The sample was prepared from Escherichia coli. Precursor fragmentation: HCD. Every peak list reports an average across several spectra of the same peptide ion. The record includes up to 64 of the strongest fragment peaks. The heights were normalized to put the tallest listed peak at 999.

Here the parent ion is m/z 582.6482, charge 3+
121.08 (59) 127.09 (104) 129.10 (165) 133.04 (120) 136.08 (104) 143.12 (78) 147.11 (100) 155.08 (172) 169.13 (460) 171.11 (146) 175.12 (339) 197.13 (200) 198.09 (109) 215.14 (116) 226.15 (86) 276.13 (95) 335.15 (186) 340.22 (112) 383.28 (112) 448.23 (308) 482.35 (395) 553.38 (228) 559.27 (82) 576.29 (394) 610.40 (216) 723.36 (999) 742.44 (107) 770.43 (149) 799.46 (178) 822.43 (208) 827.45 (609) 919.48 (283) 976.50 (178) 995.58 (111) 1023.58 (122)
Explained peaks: 127.09 (b2-NH3 2+) | 133.04 (Imm-C(cam)) | 143.12 (VA-CO internal) | 155.08 (GP internal) | 169.13 (PV-CO internal) | 171.11 (VA internal) | 175.12 (y1) | 197.13 (PV internal) | 276.13 (FQ internal) | 335.15 (y2) | 383.28 (b3) | 448.23 (y3) | 482.35 (b4) | 553.38 (b5) | 559.27 (y4-NH3) | 576.29 (y4) | 610.40 (b6) | 723.36 (y5) | 742.44 (a7) | 770.43 (b7) | 799.46 (a8) | 822.43 (y6) | 827.45 (b8) | 919.48 (y7) | 976.50 (y8) | 995.58 (a10) | 1023.58 (b10)
Likeliest peptide: RLLVAGC[Carbamidomethyl]GPVFQLC[Carbamidomethyl]R
Match confidence: confident, 99%
Modifications: carbamidomethylation on C7 and carbamidomethylation on C14
Elemental formula: C76H128N24O19S2
Calculated mass: 1744.9229 Da
Explained intensity: 89%
Protein: Elongation factor P--(R)-beta-lysine ligase (epmA, P0A8N7)
Taxon: Escherichia coli